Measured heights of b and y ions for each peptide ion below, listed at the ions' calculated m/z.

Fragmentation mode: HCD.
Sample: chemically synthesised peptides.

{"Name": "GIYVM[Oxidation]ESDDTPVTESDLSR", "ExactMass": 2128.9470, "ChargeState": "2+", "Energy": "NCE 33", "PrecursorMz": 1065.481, "data": {"171.113": [134, "b2"],"175.119": [250, "y1"],"334.176": [465, "b3"],"375.235": [253, "y3"],"577.294": [211, "y5"],"580.280": [114, "b5"],"706.337": [106, "y6"],"807.384": [340, "y7"],"1003.505": [1000, "y9"],"1104.553": [335, "y10"],"1219.580": [236, "y11"],"1334.607": [227, "y12"],"1421.639": [402, "y13"],"1550.682": [319, "y14"]}}

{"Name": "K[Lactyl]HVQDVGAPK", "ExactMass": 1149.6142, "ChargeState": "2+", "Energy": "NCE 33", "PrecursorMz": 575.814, "data": {"147.113": [114, "y1"],"244.166": [1000, "y2"],"338.182": [42, "b2"],"372.224": [37, "y4"],"437.251": [17, "b3"],"565.309": [20, "b4"],"779.405": [20, "b6"],"907.463": [53, "b8"]}}

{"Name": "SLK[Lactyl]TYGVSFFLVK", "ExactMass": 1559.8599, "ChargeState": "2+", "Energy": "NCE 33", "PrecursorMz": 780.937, "data": {"147.113": [363, "y1"],"201.123": [350, "b2"],"246.181": [279, "y2"],"359.265": [255, "y3"],"401.239": [986, "b3"],"502.287": [181, "b4"],"506.334": [374, "y4"],"653.402": [217, "y5"],"740.434": [417, "y6"],"839.503": [167, "y7"],"896.524": [724, "y8"],"1059.587": [731, "y9"],"1160.635": [1000, "y10"],"1360.751": [144, "y11"]}}

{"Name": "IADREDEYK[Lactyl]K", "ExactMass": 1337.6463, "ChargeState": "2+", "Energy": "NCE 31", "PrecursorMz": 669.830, "data": {"147.113": [1000, "y1"],"185.128": [67, "b2"],"347.229": [704, "y2"],"415.188": [73, "b7++"],"456.257": [38, "b4"],"510.292": [157, "y3"],"520.256": [114, "y7++"],"577.770": [41, "y8++"],"585.299": [51, "b5"],"596.778": [39, "b9++"],"613.288": [126, "y9++"],"639.335": [234, "y4"],"700.326": [491, "b6"],"754.362": [34, "y5"],"829.369": [493, "b7"],"883.404": [45, "y6"],"992.432": [649, "b8"],"1039.505": [7, "y7"],"1154.532": [43, "y8"],"1192.548": [643, "b9"],"1225.570": [17, "y9"]}}

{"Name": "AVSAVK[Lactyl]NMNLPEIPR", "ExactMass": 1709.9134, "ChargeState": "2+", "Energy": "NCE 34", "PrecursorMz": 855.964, "data": {"171.113": [229, "b2"],"175.119": [322, "y1"],"258.145": [330, "b3"],"272.172": [736, "y2"],"329.182": [357, "b4"],"385.256": [235, "y3"],"428.250": [85, "b5"],"514.298": [53, "y4"],"611.351": [1000, "y5"],"724.435": [214, "y6"],"838.478": [403, "y7"],"969.519": [272, "y8"],"1083.562": [805, "y9"],"1100.577": [46, "b10"],"1283.678": [713, "y10"],"1382.746": [188, "y11"],"1453.783": [56, "y12"],"1540.815": [91, "y13"]}}

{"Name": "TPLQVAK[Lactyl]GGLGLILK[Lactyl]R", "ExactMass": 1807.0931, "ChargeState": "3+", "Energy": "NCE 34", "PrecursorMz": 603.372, "data": {"175.119": [266, "y1"],"199.108": [30, "b2"],"244.663": [36, "y3++"],"301.205": [110, "y4++"],"312.192": [51, "b3"],"375.235": [250, "y2"],"405.740": [88, "b7++"],"434.250": [95, "b8++"],"440.250": [128, "b4"],"462.761": [85, "b9++"],"488.319": [783, "y3"],"519.303": [24, "b10++"],"539.319": [165, "b5"],"547.814": [48, "b11++"],"601.403": [904, "y4"],"610.356": [196, "b6"],"714.487": [258, "y5"],"771.509": [1000, "y6"],"810.472": [83, "b7"],"867.493": [21, "b8"],"884.593": [64, "y7"],"924.515": [344, "b9"],"941.614": [59, "y8"],"998.636": [145, "y9"],"1037.599": [38, "b10"],"1094.620": [146, "b11"],"1207.704": [37, "b12"]}}

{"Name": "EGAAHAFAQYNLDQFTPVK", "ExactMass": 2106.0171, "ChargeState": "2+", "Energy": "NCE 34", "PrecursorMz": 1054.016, "data": {"147.113": [392, "y1"],"187.071": [45, "b2"],"246.181": [206, "y2"],"258.108": [122, "b3"],"329.146": [36, "b4"],"343.234": [1000, "y3"],"444.282": [262, "y4"],"466.204": [492, "b5"],"537.242": [664, "b6"],"580.760": [50, "b11++"],"591.350": [85, "y5"],"684.310": [294, "b7"],"694.815": [43, "b13++"],"719.409": [125, "y6"],"755.347": [213, "b8"],"821.417": [61, "y14++"],"832.379": [37, "b15++"],"834.436": [123, "y7"],"883.406": [258, "b9"],"889.947": [44, "y15++"],"947.520": [46, "y8"],"1046.469": [134, "b10"],"1061.563": [96, "y9"],"1160.512": [154, "b11"],"1224.626": [121, "y10"],"1273.596": [63, "b12"],"1352.684": [57, "y11"],"1388.623": [116, "b13"],"1423.722": [143, "y12"],"1570.790": [91, "y13"],"1641.827": [111, "y14"]}}

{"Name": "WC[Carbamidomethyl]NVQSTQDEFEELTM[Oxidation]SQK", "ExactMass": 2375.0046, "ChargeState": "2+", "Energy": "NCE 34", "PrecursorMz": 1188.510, "data": {"147.113": [323, "y1"],"362.203": [548, "y3"],"509.239": [737, "y4"],"610.286": [1000, "y5"],"723.371": [568, "y6"],"852.413": [324, "y7"],"981.456": [291, "y8"],"1128.524": [390, "y9"],"1601.700": [349, "y13"],"1688.732": [301, "y14"]}}

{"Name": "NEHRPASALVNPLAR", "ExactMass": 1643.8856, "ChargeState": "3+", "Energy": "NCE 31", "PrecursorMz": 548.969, "data": {"175.119": [896, "y1"],"228.650": [274, "y4++"],"244.093": [72, "b2"],"246.156": [263, "y2"],"269.130": [6, "b4++"],"335.206": [107, "y6++"],"353.175": [72, "b6++"],"359.240": [53, "y3"],"381.152": [7, "b3"],"396.691": [125, "b7++"],"427.266": [15, "y8++"],"432.210": [595, "b8++"],"456.293": [914, "y4"],"488.752": [430, "b9++"],"537.253": [100, "b4"],"538.286": [109, "b10++"],"570.336": [1000, "y5"],"595.307": [156, "b11++"],"632.878": [296, "y12++"],"669.404": [578, "y6"],"701.407": [618, "y13++"],"765.929": [94, "y14++"],"782.488": [129, "y7"],"853.525": [38, "y8"],"863.412": [310, "b8"],"940.557": [42, "y9"],"976.496": [421, "b9"],"1011.595": [20, "y10"],"1108.647": [60, "y11"],"1189.607": [18, "b11"]}}

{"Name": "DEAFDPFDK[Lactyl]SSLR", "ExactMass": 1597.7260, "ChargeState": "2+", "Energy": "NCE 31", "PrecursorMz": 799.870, "data": {"175.119": [381, "y1"],"245.077": [1000, "b2"],"288.203": [55, "y2"],"316.114": [708, "b3"],"375.235": [99, "y3"],"462.267": [107, "y4"],"511.269": [279, "y8++"],"568.783": [41, "y9++"],"578.209": [9, "b5"],"662.383": [167, "y5"],"712.814": [27, "b12++"],"777.410": [105, "y6"],"924.479": [77, "y7"],"1021.531": [818, "y8"],"1136.558": [265, "y9"],"1224.505": [12, "b10"],"1283.627": [95, "y10"]}}

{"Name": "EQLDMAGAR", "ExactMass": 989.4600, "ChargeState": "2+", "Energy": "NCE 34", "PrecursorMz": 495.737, "data": {"175.119": [238, "y1"],"246.156": [49, "y2"],"253.131": [23, "y5++"],"258.108": [196, "b2"],"303.178": [341, "y3"],"371.193": [8, "b3"],"374.215": [546, "y4"],"486.219": [13, "b4"],"505.255": [870, "y5"],"620.282": [1000, "y6"],"733.366": [861, "y7"],"861.425": [16, "y8"]}}

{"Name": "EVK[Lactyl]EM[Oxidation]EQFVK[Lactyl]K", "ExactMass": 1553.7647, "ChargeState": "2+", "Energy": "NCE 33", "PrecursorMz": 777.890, "data": {"147.113": [321, "y1"],"229.118": [77, "b2"],"347.229": [1000, "y2"],"429.234": [182, "b3"],"446.297": [292, "y3"],"558.277": [19, "b4"],"593.366": [345, "y4"],"663.834": [75, "y9++"],"721.424": [158, "y5"],"850.467": [249, "y6"],"962.414": [41, "b7"],"997.502": [291, "y7"],"1126.545": [407, "y8"],"1326.661": [124, "y9"]}}